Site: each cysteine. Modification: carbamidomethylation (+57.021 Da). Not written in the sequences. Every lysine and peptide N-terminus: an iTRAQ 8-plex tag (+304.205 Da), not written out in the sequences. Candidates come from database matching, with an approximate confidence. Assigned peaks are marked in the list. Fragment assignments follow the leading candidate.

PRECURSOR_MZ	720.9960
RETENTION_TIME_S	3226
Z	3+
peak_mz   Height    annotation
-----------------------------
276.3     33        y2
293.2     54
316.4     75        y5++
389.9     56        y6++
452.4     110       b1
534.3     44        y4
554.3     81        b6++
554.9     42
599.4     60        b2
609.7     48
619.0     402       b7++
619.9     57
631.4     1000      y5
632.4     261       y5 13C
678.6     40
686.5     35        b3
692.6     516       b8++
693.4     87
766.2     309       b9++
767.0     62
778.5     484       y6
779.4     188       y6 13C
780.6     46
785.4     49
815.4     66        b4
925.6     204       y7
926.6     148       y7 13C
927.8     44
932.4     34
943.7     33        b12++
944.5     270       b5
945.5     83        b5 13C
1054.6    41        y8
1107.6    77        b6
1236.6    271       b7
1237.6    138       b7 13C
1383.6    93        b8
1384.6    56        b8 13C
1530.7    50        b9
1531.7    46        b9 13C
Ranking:
1. M(ox)FSEEYEFFPEETR [0.99]
Modified residues: oxidation on M1
Formula: C91[13C]7H137N20[15N]O32S
Theoretical neutral mass: 2159.9664 Da
Bond coverage: 11 of 13
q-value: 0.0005
Neutral mass: 2159.966 Da

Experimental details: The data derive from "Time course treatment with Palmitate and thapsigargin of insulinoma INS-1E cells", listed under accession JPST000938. The origin of the sample is Rattus rattus. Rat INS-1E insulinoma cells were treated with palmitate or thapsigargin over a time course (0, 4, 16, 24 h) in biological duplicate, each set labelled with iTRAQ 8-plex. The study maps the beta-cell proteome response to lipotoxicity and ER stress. Conditions of this sample: material: INS-1E insulinoma cells; strain: INS-1E. Proteolysis: trypsin. MS2 spectra: CID, acquired on LTQ Orbitrap Velos. The fragment scans are low resolution (about ±0.5 m/z).